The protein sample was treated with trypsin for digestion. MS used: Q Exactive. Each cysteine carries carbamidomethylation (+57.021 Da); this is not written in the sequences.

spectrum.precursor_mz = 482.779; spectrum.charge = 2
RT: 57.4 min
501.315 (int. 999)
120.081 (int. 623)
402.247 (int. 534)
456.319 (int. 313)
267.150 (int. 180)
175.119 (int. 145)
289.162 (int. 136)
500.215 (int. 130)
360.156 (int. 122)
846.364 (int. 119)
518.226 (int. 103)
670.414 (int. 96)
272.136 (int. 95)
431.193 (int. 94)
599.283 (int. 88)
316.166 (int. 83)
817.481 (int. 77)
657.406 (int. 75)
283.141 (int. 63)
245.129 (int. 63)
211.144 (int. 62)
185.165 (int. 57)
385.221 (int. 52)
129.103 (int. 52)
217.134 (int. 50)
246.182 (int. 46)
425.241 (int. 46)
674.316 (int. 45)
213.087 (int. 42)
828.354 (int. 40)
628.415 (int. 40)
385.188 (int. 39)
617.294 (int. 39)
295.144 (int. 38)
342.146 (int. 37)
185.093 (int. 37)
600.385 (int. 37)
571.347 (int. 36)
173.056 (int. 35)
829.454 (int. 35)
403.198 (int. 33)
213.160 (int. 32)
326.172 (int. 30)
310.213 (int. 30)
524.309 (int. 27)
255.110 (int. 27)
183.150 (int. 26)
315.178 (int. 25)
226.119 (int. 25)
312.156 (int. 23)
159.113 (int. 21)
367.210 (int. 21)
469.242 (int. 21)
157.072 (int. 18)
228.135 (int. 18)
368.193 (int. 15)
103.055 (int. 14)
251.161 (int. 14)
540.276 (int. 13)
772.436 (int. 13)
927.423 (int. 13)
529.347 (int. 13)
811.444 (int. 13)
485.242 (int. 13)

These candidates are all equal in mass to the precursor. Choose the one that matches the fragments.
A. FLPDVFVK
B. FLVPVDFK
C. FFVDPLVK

C, that is, FFVDPLVK.

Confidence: 99%
Peaks accounted for: 246.182 [y2]; 456.319 [y4]; 571.347 [y5]; 670.414 [y6]; 817.481 [y7]; 295.144 [b2]; 129.103 [y1-18]; 267.150 [a2]; 310.213 [int PLV]; 312.156 [int VDP]; 326.172 [int DPL]; 425.241 [int VDPL]; 120.081 [Imm-F]
Probably co-isolated: DPFASVGDGVVLNR, charge 3, m/z 482.59; its peaks: 175.119 [y1]; 213.087 [b2]; 289.162 [y2]; 360.156 [b3]; 402.247 [y3]; 431.193 [b4]; 501.315 [y4]; 518.226 [b5]; 600.385 [y5]; 617.294 [b6]; 657.406 [y6]; 674.316 [b7]; 772.436 [y7]; 829.454 [y8]; 846.364 [b9]